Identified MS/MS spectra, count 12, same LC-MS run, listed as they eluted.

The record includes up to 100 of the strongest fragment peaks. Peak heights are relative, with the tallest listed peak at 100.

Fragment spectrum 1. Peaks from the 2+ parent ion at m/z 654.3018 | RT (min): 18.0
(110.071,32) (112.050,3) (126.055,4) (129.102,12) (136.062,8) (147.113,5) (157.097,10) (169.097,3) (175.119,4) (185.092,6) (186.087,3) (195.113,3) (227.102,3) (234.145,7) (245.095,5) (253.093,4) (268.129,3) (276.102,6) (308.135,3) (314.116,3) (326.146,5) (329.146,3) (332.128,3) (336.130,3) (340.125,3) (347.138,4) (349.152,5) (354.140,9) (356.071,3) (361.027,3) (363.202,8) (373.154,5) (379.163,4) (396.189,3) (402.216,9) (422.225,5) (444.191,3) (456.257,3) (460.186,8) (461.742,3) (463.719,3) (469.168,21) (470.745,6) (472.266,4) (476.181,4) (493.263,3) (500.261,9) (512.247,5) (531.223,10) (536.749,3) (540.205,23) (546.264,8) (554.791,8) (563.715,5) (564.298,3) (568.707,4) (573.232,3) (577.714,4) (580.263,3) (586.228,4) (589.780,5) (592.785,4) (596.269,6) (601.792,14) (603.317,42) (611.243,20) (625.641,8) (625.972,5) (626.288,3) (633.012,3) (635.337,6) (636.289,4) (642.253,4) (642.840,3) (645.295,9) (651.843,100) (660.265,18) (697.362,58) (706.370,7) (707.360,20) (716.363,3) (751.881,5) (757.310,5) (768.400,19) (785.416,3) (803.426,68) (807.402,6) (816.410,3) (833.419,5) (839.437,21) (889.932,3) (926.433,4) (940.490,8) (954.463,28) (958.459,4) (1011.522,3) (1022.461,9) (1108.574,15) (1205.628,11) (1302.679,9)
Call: [Acetyl]-SSHDAAPSGPPSR, 0.99
Precursor error: -0.9 ppm | Bonds covered: 8 of 12
Peak assignments: 110.071 [immonium H], 175.119 [y1], 326.146 [a3], 336.130 [b3-18], 340.125 [internal-SHD], 354.140 [b3], 456.257 [y4], 469.168 [b4], 540.205 [b5], 546.264 [y11^2+], 589.780 [y12^2+], 611.243 [b6], 645.295 [parent-18^2+], 697.362 [y7], 768.400 [y8], 839.437 [y9], 954.463 [y10]
Probable second peptide in the scan: SPM[Oxidation]QAEPPPAHPAAAASTSK (3+, m/z 654.65): 147.113 [y1], 185.092 [b2], 234.145 [y2], 332.128 [b3], 422.225 [y4], 460.186 [b4], 493.263 [y5], 531.223 [b5], 564.298 [y6], 635.337 [y7], 660.265 [b6], 706.370 [y8], 803.426 [y9], 940.490 [y10], 1011.522 [y11], 1022.461 [b10], 1108.574 [y12], 1205.628 [y13], 1302.679 [y14]

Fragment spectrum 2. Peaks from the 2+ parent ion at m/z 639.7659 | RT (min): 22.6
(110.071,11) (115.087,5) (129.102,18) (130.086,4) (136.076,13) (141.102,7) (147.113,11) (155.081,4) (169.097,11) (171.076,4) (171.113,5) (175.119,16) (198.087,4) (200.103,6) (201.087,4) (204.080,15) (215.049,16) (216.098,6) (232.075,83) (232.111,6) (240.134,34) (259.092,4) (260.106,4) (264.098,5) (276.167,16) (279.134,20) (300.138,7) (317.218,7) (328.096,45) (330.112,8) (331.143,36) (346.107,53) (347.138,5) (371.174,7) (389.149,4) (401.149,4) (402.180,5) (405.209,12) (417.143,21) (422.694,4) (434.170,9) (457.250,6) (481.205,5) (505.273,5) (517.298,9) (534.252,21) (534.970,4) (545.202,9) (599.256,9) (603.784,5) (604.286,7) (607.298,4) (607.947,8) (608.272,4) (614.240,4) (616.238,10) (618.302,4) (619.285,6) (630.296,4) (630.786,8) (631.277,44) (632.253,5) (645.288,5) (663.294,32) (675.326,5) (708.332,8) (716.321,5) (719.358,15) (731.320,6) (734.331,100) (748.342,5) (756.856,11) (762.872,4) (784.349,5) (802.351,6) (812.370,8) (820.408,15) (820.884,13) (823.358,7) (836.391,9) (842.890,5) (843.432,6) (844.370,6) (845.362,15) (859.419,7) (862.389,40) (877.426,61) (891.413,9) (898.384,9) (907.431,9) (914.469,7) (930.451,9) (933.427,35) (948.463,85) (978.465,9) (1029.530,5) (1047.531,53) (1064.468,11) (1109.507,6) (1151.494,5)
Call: [Gln->pyro-Glu]-QSM[Oxidation]AQAEEETR, 0.99
Precursor error: -1.7 ppm | Bonds covered: 8 of 10
Peak assignments: 171.076 [a2], 175.119 [y1], 276.167 [y2], 328.096 [b3-18], 346.107 [b3], 347.138 [internal-M[Oxidation]AQ], 389.149 [a4], 405.209 [y3], 417.143 [b4], 422.694 [y7-18^2+], 434.170 [internal-SM[Oxidation]AQ], 481.205 [b5-64], 534.252 [y4], 545.202 [b5], 616.238 [b6], 645.288 [y5-18], 663.294 [y5], 716.321 [y6-18], 734.331 [y6], 845.362 [y7-17], 862.389 [y7], 933.427 [y8]
Probable second peptide in the scan: AC[Carbamidomethyl]VAGTSDAEAVK (2+, m/z 639.80): 147.113 [y1], 232.075 [b2], 317.218 [y3], 331.143 [b3], 402.180 [b4], 517.298 [y5], 719.358 [y7], 820.408 [y8], 877.426 [y9], 948.463 [y10], 1047.531 [y11]

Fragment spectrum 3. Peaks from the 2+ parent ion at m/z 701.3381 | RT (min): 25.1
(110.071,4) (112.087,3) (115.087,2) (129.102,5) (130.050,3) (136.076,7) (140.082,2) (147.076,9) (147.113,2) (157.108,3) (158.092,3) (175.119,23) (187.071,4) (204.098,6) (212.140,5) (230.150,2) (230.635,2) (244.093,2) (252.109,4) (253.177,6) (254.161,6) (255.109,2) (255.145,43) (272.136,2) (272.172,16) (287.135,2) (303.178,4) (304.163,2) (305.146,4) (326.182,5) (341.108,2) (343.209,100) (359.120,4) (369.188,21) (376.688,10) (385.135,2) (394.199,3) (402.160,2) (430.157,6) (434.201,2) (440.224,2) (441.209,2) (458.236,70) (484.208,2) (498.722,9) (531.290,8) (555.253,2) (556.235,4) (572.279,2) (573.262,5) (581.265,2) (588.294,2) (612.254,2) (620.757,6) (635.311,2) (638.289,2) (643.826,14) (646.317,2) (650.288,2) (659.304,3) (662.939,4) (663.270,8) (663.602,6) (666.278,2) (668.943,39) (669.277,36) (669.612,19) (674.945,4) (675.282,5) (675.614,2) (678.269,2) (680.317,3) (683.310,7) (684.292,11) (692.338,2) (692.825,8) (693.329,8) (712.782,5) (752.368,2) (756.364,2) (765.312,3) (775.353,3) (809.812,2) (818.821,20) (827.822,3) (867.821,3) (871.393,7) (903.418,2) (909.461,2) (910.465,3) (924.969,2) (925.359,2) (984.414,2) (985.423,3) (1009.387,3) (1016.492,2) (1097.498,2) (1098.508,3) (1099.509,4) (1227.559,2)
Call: DRNLQEDNLER, 0.90
Precursor error: -2.0 ppm | Bonds covered: 10 of 10
Peak assignments: 112.087 [immonium R-17], 157.108 [y1-18], 158.092 [y1-17], 175.119 [y1], 255.109 [b2-17], 272.136 [b2], 287.135 [y2-17], 304.163 [y2], 484.208 [b8-18^2+], 531.290 [y4], 635.311 [y10-17^2+], 643.826 [y10^2+], 646.317 [y5], 692.338 [parent-18^2+], 692.825 [parent-17^2+], 693.329 [parent-17^2+ M+1], 756.364 [b6], 775.353 [y6], 871.393 [b7], 903.418 [y7], 985.423 [b8], 1016.492 [y8], 1098.508 [b9], 1227.559 [b10]

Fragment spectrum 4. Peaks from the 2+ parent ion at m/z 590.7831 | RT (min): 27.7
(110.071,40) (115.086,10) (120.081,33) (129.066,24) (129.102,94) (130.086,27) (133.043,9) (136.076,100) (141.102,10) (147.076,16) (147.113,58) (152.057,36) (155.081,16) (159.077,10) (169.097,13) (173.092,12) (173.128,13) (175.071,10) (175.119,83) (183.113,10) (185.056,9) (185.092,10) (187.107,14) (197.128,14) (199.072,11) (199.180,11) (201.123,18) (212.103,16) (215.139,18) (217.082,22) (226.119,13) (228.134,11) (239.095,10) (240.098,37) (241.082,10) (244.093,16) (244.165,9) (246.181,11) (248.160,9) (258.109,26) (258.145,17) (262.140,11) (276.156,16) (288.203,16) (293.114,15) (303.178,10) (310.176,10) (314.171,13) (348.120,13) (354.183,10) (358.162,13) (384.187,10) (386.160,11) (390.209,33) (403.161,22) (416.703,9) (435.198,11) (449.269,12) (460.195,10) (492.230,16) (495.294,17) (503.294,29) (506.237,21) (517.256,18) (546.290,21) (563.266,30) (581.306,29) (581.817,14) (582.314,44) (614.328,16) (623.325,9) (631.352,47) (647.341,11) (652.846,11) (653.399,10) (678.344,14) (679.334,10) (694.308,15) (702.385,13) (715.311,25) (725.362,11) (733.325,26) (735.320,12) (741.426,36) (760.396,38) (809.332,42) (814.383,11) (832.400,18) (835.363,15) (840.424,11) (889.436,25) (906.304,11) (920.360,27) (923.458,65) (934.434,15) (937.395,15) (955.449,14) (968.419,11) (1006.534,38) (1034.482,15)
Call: EQYEQLSQR, 0.99
Precursor error: -0.3 ppm | Bonds covered: 7 of 8
Peak assignments: 136.076 [immonium Y], 175.119 [y1], 240.098 [b2-18], 241.082 [b2-17], 258.109 [b2], 303.178 [y2], 390.209 [y3], 403.161 [b3-18], 503.294 [y4], 517.256 [y8-18^2+], 614.328 [y5-17], 631.352 [y5], 760.396 [y6], 923.458 [y7], 1034.482 [y8-17]

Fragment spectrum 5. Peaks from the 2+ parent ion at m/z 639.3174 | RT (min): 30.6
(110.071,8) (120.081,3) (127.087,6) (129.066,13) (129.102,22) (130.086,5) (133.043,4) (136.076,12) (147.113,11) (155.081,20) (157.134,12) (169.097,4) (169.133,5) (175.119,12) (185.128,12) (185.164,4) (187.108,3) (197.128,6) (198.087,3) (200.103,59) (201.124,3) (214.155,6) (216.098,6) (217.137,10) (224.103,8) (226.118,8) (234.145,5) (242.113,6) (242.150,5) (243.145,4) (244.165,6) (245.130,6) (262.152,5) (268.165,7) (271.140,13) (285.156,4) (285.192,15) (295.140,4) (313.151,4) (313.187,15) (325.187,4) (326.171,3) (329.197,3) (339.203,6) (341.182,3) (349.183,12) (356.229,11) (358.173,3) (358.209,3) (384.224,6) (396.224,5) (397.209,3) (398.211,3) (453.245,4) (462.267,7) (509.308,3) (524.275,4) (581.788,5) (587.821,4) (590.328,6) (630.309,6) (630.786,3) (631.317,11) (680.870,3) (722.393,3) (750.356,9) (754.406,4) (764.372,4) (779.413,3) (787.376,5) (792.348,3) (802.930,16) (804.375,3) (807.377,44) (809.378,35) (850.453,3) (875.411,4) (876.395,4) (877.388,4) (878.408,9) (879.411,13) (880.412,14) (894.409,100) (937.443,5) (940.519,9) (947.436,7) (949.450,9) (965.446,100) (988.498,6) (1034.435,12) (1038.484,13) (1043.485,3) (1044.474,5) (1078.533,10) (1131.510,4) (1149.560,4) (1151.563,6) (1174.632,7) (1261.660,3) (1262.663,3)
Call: GAALASGC[Carbamidomethyl]QLSSR, 0.99
Precursor error: +0.7 ppm | Bonds covered: 11 of 12
Peak assignments: 129.066 [b2], 133.043 [immonium C(cam)], 157.134 [internal-AL-28], 175.119 [y1], 185.128 [internal-AL], 198.087 [internal-ASG-18], 200.103 [b3], 201.124 [internal-LS], 214.155 [internal-QL-28], 216.098 [internal-ASG], 242.150 [internal-QL], 262.152 [y2], 285.192 [a4], 313.187 [b4], 349.183 [y3], 356.229 [a5], 384.224 [b5], 453.245 [b6-18], 462.267 [y4], 590.328 [y5], 630.309 [parent-18^2+], 750.356 [y6], 807.377 [y7], 876.395 [y8-18], 877.388 [y8-17], 894.409 [y8], 947.436 [y9-18], 965.446 [y9], 1078.533 [y10], 1149.560 [y11]
Probable second peptide in the scan: GPSAPFVSPHSSTRPPPAK (3+, m/z 639.67): 147.113 [y1], 155.081 [b2], 242.113 [b3], 313.151 [b4], 509.308 [y5], 940.519 [y9], 1174.632 [y11], 1261.660 [y12]

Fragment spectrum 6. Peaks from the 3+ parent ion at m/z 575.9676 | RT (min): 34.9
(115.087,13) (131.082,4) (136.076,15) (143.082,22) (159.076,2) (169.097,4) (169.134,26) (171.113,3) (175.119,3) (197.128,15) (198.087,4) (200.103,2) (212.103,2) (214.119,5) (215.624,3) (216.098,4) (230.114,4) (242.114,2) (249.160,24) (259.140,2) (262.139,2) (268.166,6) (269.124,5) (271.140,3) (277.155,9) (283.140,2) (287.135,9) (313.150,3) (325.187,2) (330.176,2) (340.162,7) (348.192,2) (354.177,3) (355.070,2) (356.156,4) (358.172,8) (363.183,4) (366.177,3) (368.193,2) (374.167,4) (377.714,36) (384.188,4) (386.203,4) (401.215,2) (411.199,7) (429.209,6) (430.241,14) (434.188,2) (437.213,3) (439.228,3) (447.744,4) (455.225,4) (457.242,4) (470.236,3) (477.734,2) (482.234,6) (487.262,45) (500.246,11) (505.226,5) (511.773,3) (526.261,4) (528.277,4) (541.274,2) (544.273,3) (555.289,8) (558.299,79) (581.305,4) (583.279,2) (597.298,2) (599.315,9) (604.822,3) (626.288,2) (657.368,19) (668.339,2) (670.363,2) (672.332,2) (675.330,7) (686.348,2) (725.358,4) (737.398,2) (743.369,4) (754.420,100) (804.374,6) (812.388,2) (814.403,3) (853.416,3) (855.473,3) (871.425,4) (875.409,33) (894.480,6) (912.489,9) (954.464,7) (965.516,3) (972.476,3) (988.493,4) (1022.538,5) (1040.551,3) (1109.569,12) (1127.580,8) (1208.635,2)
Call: AAAGSAAVSGAGTPVAGPTGR, 0.99
Precursor error: +0.2 ppm | Bonds covered: 17 of 20
Peak assignments: 115.087 [a2], 131.082 [internal-SA-28], 143.082 [b2], 159.076 [internal-SA], 169.134 [internal-PV-28], 171.113 [internal-AV], 175.119 [y1], 197.128 [internal-PV], 198.087 [internal-AGS-18], 200.103 [internal-AAG], 212.103 [internal-SAA-18], 214.119 [b3], 215.624 [y4^2+], 216.098 [internal-AGS], 230.114 [internal-SAA], 268.166 [internal-PVA], 271.140 [b4], 287.135 [internal-AAGS], 313.150 [internal-GPTG], 325.187 [internal-PVAG], 330.176 [a5], 340.162 [b5-18], 358.172 [b5], 377.714 [y8^2+], 401.215 [a6], 411.199 [b6-18], 429.209 [b6], 430.241 [y4], 447.744 [y10-18^2+], 470.236 [y5-17], 482.234 [b7-18], 487.262 [y5], 500.246 [b7], 511.773 [y12-18^2+], 541.274 [y6-17], 555.289 [y13-18^2+], 558.299 [y6], 581.305 [b8-18], 599.315 [b8], 604.822 [y14-18^2+], 657.368 [y7], 668.339 [b9-18], 686.348 [b9], 725.358 [b10-18], 737.398 [y8-17], 743.369 [b10], 754.420 [y8], 814.403 [b11], 853.416 [b12-18], 855.473 [y9], 871.425 [b12], 894.480 [y10-18], 912.489 [y10], 954.464 [b13-18], 965.516 [y11-18], 972.476 [b13], 1022.538 [y12-18], 1040.551 [y12], 1109.569 [y13-18], 1127.580 [y13], 1208.635 [y14-18]

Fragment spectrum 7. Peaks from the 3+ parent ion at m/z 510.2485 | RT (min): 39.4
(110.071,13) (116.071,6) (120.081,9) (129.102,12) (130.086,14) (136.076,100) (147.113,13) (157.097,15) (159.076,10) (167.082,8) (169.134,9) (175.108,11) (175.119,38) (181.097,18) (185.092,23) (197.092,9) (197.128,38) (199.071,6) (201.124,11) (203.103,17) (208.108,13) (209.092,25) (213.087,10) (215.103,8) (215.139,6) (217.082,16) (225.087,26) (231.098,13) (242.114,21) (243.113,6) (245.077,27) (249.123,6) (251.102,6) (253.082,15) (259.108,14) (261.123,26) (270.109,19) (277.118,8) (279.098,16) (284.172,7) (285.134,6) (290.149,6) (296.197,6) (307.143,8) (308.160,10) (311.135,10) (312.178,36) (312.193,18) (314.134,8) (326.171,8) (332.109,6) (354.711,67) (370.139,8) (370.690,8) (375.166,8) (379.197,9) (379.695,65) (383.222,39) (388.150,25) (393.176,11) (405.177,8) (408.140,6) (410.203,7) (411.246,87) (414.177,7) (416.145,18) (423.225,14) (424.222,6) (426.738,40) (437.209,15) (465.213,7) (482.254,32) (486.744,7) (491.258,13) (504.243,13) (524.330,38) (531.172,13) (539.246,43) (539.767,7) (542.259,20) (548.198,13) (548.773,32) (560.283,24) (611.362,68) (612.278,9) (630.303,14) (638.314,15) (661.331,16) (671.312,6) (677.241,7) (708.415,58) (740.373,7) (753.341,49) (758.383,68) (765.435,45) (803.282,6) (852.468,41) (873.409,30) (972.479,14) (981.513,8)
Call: QPTTEVDPTHFEK, 0.99
Precursor error: +2.0 ppm | Bonds covered: 7 of 12
Peak assignments: 110.071 [immonium H], 120.081 [immonium F], 129.102 [y1-18], 130.086 [y1-17], 147.113 [y1], 208.108 [b2-18], 209.092 [b2-17], 314.134 [internal-DPT], 370.690 [y6-18^2+], 379.695 [y6^2+], 410.203 [b4-18], 414.177 [internal-HFE], 423.225 [y3], 437.209 [y7^2+], 486.744 [y8^2+], 504.243 [parent-18^3+], 539.246 [b5-18], 542.259 [y9-18^2+], 560.283 [y4], 612.278 [internal-PTHFE], 638.314 [b6-18], 661.331 [y5], 740.373 [y6-18], 753.341 [b7-18], 758.383 [y6], 873.409 [y7], 972.479 [y8]

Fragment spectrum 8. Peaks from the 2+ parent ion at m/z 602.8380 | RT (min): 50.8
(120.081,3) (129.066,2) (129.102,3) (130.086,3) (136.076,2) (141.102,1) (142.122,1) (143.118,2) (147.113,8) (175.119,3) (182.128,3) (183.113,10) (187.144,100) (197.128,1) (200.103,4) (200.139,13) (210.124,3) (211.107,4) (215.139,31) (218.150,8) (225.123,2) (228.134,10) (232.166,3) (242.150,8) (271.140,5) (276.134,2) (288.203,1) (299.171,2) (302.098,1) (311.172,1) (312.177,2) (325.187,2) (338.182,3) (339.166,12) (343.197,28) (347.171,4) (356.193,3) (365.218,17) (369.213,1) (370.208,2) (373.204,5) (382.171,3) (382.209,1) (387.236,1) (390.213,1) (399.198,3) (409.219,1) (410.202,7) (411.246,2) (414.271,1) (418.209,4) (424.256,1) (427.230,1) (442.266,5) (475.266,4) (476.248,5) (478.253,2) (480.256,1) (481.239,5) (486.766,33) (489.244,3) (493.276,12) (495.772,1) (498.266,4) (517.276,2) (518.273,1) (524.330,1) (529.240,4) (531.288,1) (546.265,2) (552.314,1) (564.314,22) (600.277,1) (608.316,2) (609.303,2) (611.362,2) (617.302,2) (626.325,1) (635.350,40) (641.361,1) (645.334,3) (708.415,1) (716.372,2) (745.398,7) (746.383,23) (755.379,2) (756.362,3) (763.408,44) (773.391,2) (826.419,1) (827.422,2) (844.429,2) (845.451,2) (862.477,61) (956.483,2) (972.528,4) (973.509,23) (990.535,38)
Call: TLQVQAAQFAK, 0.99
Precursor error: +0.2 ppm | Bonds covered: 10 of 10
Peak assignments: 120.081 [immonium F], 129.102 [y1-18], 130.086 [y1-17], 147.113 [y1], 187.144 [a2], 197.128 [b2-18], 200.103 [internal-QA], 200.139 [y2-18], 215.139 [b2], 218.150 [y2], 228.134 [internal-QV], 242.150 [internal-LQ], 271.140 [internal-QAA], 276.134 [internal-QF], 299.171 [internal-VQA], 325.187 [b3-18], 343.197 [b3], 347.171 [internal-AQF], 356.193 [internal-QVQ], 365.218 [y3], 370.208 [internal-VQAA], 382.209 [y7^2+], 399.198 [internal-QAAQ], 414.271 [a4], 418.209 [internal-AAQF], 424.256 [b4-18], 427.230 [internal-QVQA], 442.266 [b4], 475.266 [y4-18], 476.248 [y4-17], 493.276 [y4], 495.772 [y9^2+], 552.314 [y10^2+], 564.314 [y5], 635.350 [y6], 641.361 [b6], 746.383 [y7-17], 763.408 [y7], 845.451 [y8-17], 862.477 [y8], 973.509 [y9-17], 990.535 [y9]

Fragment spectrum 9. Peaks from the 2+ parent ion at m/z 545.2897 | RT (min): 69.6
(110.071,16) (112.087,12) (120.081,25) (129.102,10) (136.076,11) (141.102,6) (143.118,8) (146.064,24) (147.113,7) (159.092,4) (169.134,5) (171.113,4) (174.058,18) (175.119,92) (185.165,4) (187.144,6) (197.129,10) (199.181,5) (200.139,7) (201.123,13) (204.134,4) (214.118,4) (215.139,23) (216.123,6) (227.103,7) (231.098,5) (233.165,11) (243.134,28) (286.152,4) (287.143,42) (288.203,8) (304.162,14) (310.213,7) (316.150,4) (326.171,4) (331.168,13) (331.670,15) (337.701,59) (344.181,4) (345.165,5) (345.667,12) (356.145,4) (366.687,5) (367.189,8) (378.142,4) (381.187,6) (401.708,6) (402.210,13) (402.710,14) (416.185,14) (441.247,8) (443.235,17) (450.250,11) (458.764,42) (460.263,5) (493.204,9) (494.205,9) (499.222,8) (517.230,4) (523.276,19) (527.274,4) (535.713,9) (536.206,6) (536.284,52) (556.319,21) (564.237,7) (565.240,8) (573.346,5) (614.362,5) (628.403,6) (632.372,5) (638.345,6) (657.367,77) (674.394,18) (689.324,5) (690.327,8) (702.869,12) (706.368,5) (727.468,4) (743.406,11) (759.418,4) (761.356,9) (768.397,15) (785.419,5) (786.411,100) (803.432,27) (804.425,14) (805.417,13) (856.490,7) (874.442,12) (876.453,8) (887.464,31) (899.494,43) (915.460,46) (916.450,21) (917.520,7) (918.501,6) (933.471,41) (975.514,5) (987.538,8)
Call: [Acetyl]-MLETLRER, 0.99
Precursor error: +0.0 ppm | Bonds covered: 7 of 7
Peak assignments: 112.087 [immonium R-17], 146.064 [a1], 174.058 [b1], 175.119 [y1], 187.144 [internal-TL-28], 197.129 [internal-TL-18], 215.139 [internal-TL], 231.098 [internal-ET], 243.134 [internal-LE], 286.152 [y2-18], 287.143 [b2], 304.162 [y2], 326.171 [internal-LET-18], 337.701 [y5^2+], 344.181 [internal-LET], 416.185 [b3], 443.235 [y3-17], 450.250 [y7-17^2+], 458.764 [y7^2+], 460.263 [y3], 499.222 [b4-18], 517.230 [b4], 536.284 [parent-18^2+], 556.319 [y4-17], 573.346 [y4], 657.367 [y5-17], 674.394 [y5], 785.419 [y6-18], 786.411 [b6], 803.432 [y6], 887.464 [a7], 899.494 [y7-17], 915.460 [b7]

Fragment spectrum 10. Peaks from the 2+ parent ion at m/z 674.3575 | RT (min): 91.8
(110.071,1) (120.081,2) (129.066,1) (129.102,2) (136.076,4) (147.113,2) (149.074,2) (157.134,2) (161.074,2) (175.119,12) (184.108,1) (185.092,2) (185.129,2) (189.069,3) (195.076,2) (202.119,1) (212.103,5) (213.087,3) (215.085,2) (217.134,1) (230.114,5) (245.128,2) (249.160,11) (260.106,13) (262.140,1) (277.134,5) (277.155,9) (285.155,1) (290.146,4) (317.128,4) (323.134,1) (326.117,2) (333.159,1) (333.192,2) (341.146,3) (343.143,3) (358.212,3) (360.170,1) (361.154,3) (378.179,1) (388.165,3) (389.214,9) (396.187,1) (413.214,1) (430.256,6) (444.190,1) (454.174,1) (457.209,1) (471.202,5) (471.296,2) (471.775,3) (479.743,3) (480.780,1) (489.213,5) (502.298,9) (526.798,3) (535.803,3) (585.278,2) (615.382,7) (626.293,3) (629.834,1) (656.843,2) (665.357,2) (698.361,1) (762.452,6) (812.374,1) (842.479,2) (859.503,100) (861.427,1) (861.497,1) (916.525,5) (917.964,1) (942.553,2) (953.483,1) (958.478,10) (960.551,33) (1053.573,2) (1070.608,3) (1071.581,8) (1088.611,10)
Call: IYLPYLHDWK, 0.90
Precursor error: -1.4 ppm | Bonds covered: 7 of 9
Peak assignments: 110.071 [immonium H], 129.102 [y1-18], 136.076 [immonium Y], 147.113 [y1], 249.160 [a2], 277.155 [b2], 333.192 [y2], 479.743 [y7^2+], 585.278 [y4], 665.357 [parent-18^2+], 698.361 [y5], 861.427 [y6], 958.478 [y7]

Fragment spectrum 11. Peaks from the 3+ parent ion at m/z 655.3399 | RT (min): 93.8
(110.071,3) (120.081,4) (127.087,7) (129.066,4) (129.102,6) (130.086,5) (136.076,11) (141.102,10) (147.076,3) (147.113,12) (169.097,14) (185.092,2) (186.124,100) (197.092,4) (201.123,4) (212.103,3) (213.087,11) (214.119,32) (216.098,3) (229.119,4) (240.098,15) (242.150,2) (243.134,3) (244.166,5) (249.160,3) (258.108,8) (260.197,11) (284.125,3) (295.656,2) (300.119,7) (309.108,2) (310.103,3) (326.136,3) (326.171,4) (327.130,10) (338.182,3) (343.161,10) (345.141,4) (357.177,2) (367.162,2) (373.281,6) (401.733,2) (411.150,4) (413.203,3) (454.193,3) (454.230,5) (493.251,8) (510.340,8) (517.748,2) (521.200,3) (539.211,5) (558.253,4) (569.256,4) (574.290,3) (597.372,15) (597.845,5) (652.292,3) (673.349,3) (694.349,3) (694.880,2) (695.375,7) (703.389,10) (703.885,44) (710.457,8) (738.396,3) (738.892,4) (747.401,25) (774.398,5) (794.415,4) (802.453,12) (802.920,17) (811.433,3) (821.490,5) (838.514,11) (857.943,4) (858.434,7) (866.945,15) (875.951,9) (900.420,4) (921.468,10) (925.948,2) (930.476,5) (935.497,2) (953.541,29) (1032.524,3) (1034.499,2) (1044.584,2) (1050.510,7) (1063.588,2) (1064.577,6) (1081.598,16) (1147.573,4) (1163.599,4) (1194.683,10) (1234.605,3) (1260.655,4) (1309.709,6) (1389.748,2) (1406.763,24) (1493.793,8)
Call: NVEQSPDLQDQLSHLLK, 0.99
Precursor error: -1.6 ppm | Bonds covered: 15 of 16
Peak assignments: 110.071 [immonium H], 129.102 [y1-18], 130.086 [y1-17], 147.113 [y1], 185.092 [internal-SP], 186.124 [a2], 197.092 [b2-17], 201.123 [internal-LS], 213.087 [internal-PD], 214.119 [b2], 216.098 [internal-QS], 229.119 [internal-VE], 240.098 [internal-EQ-18], 242.150 [internal-LQ], 258.108 [internal-EQ], 260.197 [y2], 300.119 [internal-SPD], 326.136 [b3-17], 326.171 [internal-PDL], 327.130 [internal-EQS-18], 338.182 [internal-LSH], 343.161 [b3], 345.141 [internal-EQS], 357.177 [internal-VEQ], 373.281 [y3], 413.203 [internal-SPDL], 454.193 [b4-17], 454.230 [internal-PDLQ], 510.340 [y4], 558.253 [b5], 569.256 [internal-PDLQD], 597.372 [y5], 597.845 [y10^2+], 694.880 [y12-18^2+], 695.375 [y12-17^2+], 703.885 [y12^2+], 710.457 [y6], 738.396 [y13-18^2+], 738.892 [y13-17^2+], 747.401 [y13^2+], 802.920 [y14-17^2+], 811.433 [y14^2+], 821.490 [y7-17], 838.514 [y7], 866.945 [y15-18^2+], 875.951 [y15^2+], 953.541 [y8], 1063.588 [y9-18], 1064.577 [y9-17], 1081.598 [y9], 1194.683 [y10], 1309.709 [y11], 1389.748 [y12-17], 1406.763 [y12], 1493.793 [y13]

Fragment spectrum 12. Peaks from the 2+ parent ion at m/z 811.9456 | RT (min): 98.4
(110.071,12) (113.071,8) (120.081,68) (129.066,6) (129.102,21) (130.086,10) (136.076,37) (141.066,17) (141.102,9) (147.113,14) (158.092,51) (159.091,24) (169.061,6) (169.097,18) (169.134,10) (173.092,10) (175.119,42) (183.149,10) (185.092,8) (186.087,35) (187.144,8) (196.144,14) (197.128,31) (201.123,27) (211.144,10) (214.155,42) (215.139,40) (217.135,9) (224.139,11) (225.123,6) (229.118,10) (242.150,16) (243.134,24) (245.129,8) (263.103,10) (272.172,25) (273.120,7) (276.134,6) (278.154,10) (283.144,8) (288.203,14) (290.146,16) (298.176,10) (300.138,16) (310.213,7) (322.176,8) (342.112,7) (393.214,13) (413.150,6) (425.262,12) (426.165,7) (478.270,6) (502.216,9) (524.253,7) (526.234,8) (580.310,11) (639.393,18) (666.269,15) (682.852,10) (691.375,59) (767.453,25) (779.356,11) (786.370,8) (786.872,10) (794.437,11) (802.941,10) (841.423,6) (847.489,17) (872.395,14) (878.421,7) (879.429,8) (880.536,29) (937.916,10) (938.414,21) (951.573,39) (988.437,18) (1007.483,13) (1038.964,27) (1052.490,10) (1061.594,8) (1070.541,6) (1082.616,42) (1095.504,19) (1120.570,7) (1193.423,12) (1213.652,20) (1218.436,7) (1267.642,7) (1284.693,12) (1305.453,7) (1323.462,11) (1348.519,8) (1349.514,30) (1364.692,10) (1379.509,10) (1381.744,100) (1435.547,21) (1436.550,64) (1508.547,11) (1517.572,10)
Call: QLPAMMALQTLHLR, 0.99
Precursor error: -1.8 ppm | Bonds covered: 11 of 13
Peak assignments: 110.071 [immonium H], 158.092 [y1-17], 175.119 [y1], 214.155 [a2], 224.139 [b2-18], 225.123 [b2-17], 242.150 [b2], 288.203 [y2], 300.138 [internal-PAM], 322.176 [b3-17], 393.214 [b4-17], 425.262 [y3], 502.216 [internal-PAMMA], 524.253 [b5-17], 639.393 [y5], 691.375 [y12^2+], 767.453 [y6], 802.941 [parent-18^2+], 880.536 [y7], 951.573 [y8], 1082.616 [y9], 1213.652 [y10], 1284.693 [y11], 1381.744 [y12]

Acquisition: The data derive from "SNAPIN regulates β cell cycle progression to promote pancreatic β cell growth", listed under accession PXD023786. The sample originates from Mus musculus. Conditions of this sample: strain: Min6; material: pancreatic beta cell line cells; treatment: anti-Flag pull-down; extract: Flag immunoprecipitation eluate. Proteins were proteolysed with trypsin. Acquisition details: instrument Orbitrap Fusion Lumos, fragmentation HCD.